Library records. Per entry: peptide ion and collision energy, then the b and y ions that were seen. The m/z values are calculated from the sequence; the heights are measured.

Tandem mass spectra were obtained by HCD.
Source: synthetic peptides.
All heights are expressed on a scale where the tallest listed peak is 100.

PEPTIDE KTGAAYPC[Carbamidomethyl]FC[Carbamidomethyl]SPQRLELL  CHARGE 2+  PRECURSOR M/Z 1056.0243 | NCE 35
132.10,3 = y1
230.15,17 = b2
245.19,8 = y2
287.17,9 = b3
358.21,22 = b4
429.25,57 = b5
592.31,100 = b6
643.41,16 = y5
689.36,5 = b7
760.37,16 = y12^2+
771.47,4 = y6
812.87,5 = b14^2+
841.91,4 = y13^2+
849.39,3 = b8
868.53,52 = y7
933.93,9 = b16^2+
955.56,34 = y8
990.48,4 = b17^2+
996.46,3 = b9
1115.59,32 = y9
1243.52,4 = b11
1262.66,26 = y10
1422.69,12 = y11
1519.74,51 = y12

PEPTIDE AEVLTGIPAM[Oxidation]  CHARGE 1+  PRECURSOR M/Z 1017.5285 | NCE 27
166.05,7 = y1
201.09,1 = b2
237.09,4 = y2
300.16,6 = b3
334.14,100 = y3
413.24,4 = b4
447.23,3 = y4
504.25,2 = y5
514.29,4 = b5
571.31,30 = b6
605.30,2 = y6
684.39,17 = b7
718.38,1 = y7

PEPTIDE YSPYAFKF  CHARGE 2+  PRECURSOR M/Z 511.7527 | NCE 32
166.09,23 = y1
251.10,31 = b2
294.18,26 = y2
338.18,2 = y5^2+
348.16,3 = b3
386.71,100 = y6^2+
430.22,4 = y7^2+
441.25,18 = y3
512.29,39 = y4
675.35,34 = y5
772.40,58 = y6
859.43,11 = y7

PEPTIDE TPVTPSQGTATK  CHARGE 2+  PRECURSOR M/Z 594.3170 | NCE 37
147.11,8 = y1
199.11,31 = b2
248.16,7 = y2
298.18,38 = b3
303.17,1 = y6^2+
319.20,5 = y3
395.21,9 = y8^2+
399.22,12 = b4
420.25,5 = y4
445.73,4 = y9^2+
477.27,15 = y5
543.79,4 = y11^2+
605.33,7 = y6
692.36,15 = y7
789.41,100 = y8
890.46,45 = y9
989.53,12 = y10
1086.58,1 = y11

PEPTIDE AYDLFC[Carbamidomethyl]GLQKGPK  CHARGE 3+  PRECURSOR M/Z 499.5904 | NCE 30
147.11,2 = y1
235.11,18 = b2
244.17,5 = y2
301.19,12 = y3
350.13,11 = b3
364.23,1 = y7^2+
429.28,6 = y4
444.24,22 = y8^2+
517.78,53 = y9^2+
557.34,6 = y5
574.32,30 = y10^2+
631.83,100 = y11^2+
670.42,4 = y6
713.36,20 = y12^2+
727.45,32 = y7
887.48,32 = y8
1034.55,15 = y9

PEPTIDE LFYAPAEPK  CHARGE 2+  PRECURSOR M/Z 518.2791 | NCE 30
147.11,4 = y1
244.17,41 = y2
261.16,46 = b2
271.15,10 = y5^2+
373.21,3 = y3
424.22,12 = b3
444.25,3 = y4
495.26,2 = b4
541.30,77 = y5
612.34,39 = y6
775.40,100 = y7
922.47,18 = y8

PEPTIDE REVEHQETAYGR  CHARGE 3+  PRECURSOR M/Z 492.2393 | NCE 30
175.12,6 = y1
232.14,14 = y2
286.15,2 = b2
326.16,42 = b5^2+
385.22,5 = b3
390.19,81 = b6^2+
395.20,28 = y3
412.70,7 = y7^2+
454.71,51 = b7^2+
466.24,34 = y4
481.23,22 = y8^2+
505.24,14 = b8^2+
514.26,79 = b4
540.76,5 = b9^2+
545.75,1 = y9^2+
567.29,84 = y5
595.28,1 = y10^2+
650.80,3 = b11^2+
651.32,100 = b5
659.80,4 = y11^2+
696.33,100 = y6
779.38,2 = b6
824.39,35 = y7

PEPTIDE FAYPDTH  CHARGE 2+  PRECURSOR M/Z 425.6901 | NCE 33
156.08,100 = y1
219.11,9 = b2
235.11,2 = y4^2+
257.12,22 = y2
372.15,3 = y3
469.20,26 = y4
632.27,7 = y5
703.30,2 = y6

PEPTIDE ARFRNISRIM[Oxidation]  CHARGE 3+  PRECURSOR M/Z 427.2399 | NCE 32
166.05,100 = y1
228.15,12 = b2
266.16,22 = b4^2+
279.14,4 = y2
323.18,13 = b5^2+
379.72,6 = b6^2+
423.24,12 = b7^2+
435.24,6 = y3
501.29,5 = b8^2+
522.27,29 = y4
526.79,17 = y8^2+
531.32,5 = b4
557.83,20 = b9^2+
635.35,7 = y5
749.40,5 = y6

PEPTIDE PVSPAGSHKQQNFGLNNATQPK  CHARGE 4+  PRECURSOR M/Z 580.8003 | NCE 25
147.11,14 = y1
197.13,43 = b2
244.17,57 = y2
284.16,21 = b3
386.70,14 = y7^2+
460.23,21 = b13^3+
473.27,57 = y4
479.24,21 = b14^3+
516.94,43 = b15^3+
544.31,36 = y5
554.95,36 = b16^3+
592.96,29 = b17^3+
616.31,14 = b12^2+
616.64,29 = b18^3+
658.35,64 = y6
679.68,21 = y19^3+
689.85,7 = b13^2+
708.69,100 = y20^3+
718.36,57 = b14^2+
741.71,14 = y21^3+
772.39,100 = y7
774.90,36 = b15^2+
831.92,14 = b16^2+
885.48,14 = y8
942.50,21 = y9

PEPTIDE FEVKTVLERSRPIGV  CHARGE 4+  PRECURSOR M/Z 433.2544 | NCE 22
118.09,12 = y1
175.11,3 = y2
252.64,4 = b4^2+
277.12,32 = b2
303.17,3 = b5^2+
342.87,3 = y9^3+
352.70,3 = b6^2+
376.19,6 = b3
409.24,3 = b7^2+
409.58,9 = y11^3+
452.28,12 = y12^3+
457.26,12 = y8^2+
485.30,100 = y13^3+
504.28,4 = b4
513.81,72 = y9^2+
519.30,5 = b13^3+
528.31,96 = y14^3+
538.31,26 = b14^3+
563.34,32 = y10^2+
605.33,5 = b5
613.86,47 = y11^2+
677.91,12 = y12^2+

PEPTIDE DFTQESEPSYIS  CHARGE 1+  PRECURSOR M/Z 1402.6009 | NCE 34
219.13,7 = y2
263.10,31 = b2
364.15,24 = b3
382.20,8 = y3
469.23,3 = y4
492.21,16 = b4
566.28,100 = y5
621.25,46 = b5
695.32,4 = y6
708.28,12 = b6
837.33,9 = b7